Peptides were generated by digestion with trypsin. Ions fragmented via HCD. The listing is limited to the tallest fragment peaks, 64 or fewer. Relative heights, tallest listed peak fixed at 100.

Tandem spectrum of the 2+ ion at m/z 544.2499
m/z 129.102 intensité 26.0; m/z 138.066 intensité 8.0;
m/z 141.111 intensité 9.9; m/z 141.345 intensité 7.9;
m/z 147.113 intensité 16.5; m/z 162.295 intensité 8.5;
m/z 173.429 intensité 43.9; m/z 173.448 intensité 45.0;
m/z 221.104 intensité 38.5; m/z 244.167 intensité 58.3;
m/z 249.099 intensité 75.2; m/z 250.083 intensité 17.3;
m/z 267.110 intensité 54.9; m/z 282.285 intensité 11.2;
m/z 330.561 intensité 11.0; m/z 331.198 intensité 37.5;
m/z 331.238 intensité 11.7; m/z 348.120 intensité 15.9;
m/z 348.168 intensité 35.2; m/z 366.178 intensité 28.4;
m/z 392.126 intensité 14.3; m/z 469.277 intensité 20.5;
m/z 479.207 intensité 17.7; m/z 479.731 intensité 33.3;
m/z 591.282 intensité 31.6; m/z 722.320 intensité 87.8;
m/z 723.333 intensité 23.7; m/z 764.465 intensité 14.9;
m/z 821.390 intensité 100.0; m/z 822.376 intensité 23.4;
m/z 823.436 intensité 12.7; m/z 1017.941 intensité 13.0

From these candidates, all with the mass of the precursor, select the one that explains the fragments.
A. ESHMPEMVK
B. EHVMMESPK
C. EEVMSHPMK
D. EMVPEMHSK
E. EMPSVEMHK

EHVMMESPK, choice B.

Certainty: confident
Ion assignments:
147.11	y1 +K
244.17	y2 +P
331.20	y3 +S
591.28	y5 +ME
722.32	y6 +M
821.39	y7 +V
479.73	y8²⁺ +H
267.11	b2 +EH
366.18	b3 +V
129.10	y1-H2O
249.10	b2-H2O
348.17	b3-H2O
479.21	b4-H2O
348.12	int MES